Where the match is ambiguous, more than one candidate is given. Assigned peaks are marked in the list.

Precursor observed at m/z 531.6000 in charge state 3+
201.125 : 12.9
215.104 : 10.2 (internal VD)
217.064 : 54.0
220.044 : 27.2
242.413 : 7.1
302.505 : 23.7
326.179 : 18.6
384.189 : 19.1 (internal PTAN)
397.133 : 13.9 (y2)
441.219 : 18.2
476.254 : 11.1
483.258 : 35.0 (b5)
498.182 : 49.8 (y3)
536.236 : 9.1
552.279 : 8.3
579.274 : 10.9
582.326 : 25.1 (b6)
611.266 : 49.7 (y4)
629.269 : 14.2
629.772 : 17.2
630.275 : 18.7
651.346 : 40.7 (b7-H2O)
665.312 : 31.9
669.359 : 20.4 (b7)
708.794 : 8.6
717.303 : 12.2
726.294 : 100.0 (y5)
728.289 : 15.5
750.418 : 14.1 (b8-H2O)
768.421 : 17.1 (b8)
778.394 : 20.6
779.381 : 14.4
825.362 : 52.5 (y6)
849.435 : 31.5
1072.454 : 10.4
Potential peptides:
1) VPTANVSVVDLTC[+119.0041]R (prob. 85%)
Molecular formula: C65H113N19O23S2 | Error: +5.2 ppm | Protein's organism: Homo sapiens | Observed mass: 1591.778 Da | Order taken from the database: V1-N5, C13-R14

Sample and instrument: Origin (species): Homo sapiens. Sample details: method: label-free LC-MS/MS, Q Exactive HF-X. Protein digestion was performed with trypsin. Precursor fragmentation: HCD.